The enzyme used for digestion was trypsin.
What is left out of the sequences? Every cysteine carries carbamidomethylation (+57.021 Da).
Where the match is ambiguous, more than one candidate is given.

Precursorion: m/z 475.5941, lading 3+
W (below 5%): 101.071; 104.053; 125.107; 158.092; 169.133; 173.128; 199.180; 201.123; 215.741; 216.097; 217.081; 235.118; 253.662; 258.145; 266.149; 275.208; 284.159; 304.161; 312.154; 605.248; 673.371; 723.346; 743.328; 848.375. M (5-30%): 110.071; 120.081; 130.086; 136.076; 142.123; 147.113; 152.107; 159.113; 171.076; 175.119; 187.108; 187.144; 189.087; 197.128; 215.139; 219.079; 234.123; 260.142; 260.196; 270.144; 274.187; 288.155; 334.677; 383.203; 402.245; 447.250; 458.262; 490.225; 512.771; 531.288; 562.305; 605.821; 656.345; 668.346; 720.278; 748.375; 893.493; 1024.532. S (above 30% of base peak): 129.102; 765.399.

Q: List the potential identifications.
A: LTSVMKPHEVQR (confidence 99%)

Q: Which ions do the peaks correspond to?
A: 101.071 -> imm(Q) | 104.053 -> imm(M) | 110.071 -> imm(H) | 158.092 -> y1-NH3 | 159.113 -> internal-SV-CO | 171.076 -> internal-TS-H2O | 175.119 -> y1 | 187.108 -> internal-SV | 187.144 -> a2 | 189.087 -> internal-TS | 197.128 -> b2-H2O | 215.139 -> b2 | 235.118 -> internal-PH | 260.142 -> internal-MK | 266.149 -> y4²⁺ | 270.144 -> internal-TSV-H2O | 284.159 -> b3-H2O | 288.155 -> internal-TSV | 334.677 -> y5²⁺ | 383.203 -> y6²⁺ | 402.245 -> y3 | 447.250 -> y7²⁺ | 512.771 -> y8²⁺ | 531.288 -> y4 | 562.305 -> y9²⁺ | 605.821 -> y10²⁺ | 656.345 -> y11²⁺ | 668.346 -> y5 | 748.375 -> y6-NH3 | 765.399 -> y6 | 893.493 -> y7 | 1024.532 -> y8

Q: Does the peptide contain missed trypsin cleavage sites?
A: The peptide contains none.

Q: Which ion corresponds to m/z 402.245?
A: That's y3 at m/z 402.245, in other words the last 3 residues (VQR), charge 1+.

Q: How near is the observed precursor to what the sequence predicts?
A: Calculated m/z: 475.5941; error: -0.1 ppm.

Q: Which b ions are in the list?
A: b2.